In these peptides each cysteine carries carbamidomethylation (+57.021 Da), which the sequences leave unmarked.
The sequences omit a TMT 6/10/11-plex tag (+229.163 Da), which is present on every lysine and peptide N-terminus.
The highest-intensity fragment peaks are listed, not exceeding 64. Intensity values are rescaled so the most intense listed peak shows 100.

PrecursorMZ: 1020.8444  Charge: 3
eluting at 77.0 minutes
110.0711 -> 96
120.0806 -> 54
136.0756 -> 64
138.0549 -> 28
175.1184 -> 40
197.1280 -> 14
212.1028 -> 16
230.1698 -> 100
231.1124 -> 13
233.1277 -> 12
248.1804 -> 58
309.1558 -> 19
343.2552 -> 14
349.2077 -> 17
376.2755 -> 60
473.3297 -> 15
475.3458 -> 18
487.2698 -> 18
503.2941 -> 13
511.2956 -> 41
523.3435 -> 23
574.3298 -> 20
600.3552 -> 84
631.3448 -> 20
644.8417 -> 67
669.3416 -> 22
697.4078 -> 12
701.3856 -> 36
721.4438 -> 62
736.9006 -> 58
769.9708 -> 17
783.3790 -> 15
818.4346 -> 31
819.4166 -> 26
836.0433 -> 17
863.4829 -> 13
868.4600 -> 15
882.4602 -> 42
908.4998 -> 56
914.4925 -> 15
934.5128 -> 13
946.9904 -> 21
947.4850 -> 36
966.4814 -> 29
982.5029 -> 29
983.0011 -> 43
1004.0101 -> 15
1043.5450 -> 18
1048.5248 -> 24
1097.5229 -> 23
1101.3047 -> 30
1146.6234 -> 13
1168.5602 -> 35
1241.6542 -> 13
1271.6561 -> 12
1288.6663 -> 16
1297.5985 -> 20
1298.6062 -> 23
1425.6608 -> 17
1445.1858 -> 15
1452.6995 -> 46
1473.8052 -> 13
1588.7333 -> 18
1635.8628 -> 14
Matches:
  MVVSREEVELAYQEAMFNMATLNR (0.99)
Theoretical neutral mass: 3059.5081 Da | Precursor mass error: +1.1 ppm | Cleavages seen: 12 of 23 | Order not shown by the fragments: M1-E9, N18-M19, T21-N23
Fragment assignments:
tag ion: 230.1698
b9^2: 644.8417
imm. Y: 136.0756
b11^2: 736.9006
imm. F: 120.0806
b15^2 M+1: 983.0011
b13^2: 882.4602
y1: 175.1184
b14^2 M+1: 947.4850
b10^2: 701.3856
y10: 1168.5602
b12^2: 818.4346
y8: 966.4814
b15^2: 982.5029
y7: 819.4166
y9: 1097.5229
y11 M+1: 1298.6062
b14^2: 946.9904
y5: 574.3298
y11: 1297.5985
b7-NH3: 1043.5450
y13: 1588.7333
y12: 1425.6608
b9: 1288.6663
b6-NH3: 914.4925
b12: 1635.8628
y4: 503.2941
b9-NH3: 1271.6561

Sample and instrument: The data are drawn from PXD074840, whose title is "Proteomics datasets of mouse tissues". Organism of origin: Mus musculus. Experimental condition: strain: C57BL/6N; sex: male and female mixed in TMT set. The enzyme used for digestion was trypsin. Mass spectrometer: Orbitrap Exploris 240. Fragmentation method: HCD.